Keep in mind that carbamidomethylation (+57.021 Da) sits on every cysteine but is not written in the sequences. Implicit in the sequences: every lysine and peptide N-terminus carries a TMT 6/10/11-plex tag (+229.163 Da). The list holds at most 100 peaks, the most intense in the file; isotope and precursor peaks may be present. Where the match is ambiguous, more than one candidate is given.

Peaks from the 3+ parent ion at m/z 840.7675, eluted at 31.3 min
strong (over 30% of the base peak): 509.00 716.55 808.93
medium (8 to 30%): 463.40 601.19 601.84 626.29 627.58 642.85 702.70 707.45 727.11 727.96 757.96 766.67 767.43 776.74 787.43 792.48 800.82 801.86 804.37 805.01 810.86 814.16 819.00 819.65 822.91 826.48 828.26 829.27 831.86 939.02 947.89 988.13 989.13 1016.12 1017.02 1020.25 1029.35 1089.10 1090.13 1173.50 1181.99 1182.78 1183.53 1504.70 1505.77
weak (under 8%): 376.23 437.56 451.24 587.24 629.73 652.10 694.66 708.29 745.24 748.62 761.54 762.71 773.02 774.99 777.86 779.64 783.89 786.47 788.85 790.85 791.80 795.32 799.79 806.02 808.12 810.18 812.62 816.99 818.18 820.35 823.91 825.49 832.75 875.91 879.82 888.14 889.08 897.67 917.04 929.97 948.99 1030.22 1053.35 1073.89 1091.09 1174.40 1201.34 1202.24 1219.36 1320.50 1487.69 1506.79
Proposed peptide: KENADGQTETCTTYSK (prob. 99%)
Modified residues: only the fixed ones | Molecular formula: C97[13C]12H177N24[15N]3O38S | Precursor mass error: +1.0 ppm | Cleavages seen: 8 of 15 | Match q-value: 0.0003 | From protein: Phagosome assembly factor 1 (PHAF1, Q9BSU1) | Location: 335-350 | Precursor neutral mass: 2519.281 Da | Order taken from the database: E2-A4, G6-C11
Explained peaks: b5++ (509.00), b9++ or b2+ (716.55), y2+ (463.40), y3+ (626.29), b9-H2O++ (707.45), b13-H2O++ (939.02), b7-H2O+ (1183.53), b10-H2O++ (757.96), y11+ 13C (1505.77), y4+ (727.11), y11+ (1504.70), y5+ (828.26), b14++ (1029.35), b13++ (947.89), y12++ (810.86), b8-H2O++ (642.85), y1+ (376.23), b1+ (587.24)

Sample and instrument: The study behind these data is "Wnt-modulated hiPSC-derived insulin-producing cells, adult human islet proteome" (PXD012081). Sample source (organism): Homo sapiens. Sample details: run type: fraction series; material: hiPSC-derived pancreatic endocrine cells and adult pancreatic islets (mixed in TMT pool); extract: basic pH reversed-phase peptide fraction. Peptides were produced with trypsin as the protease. MS/MS on Orbitrap Fusion, fragmentation by CID. Fragment tolerance: 0.5 m/z.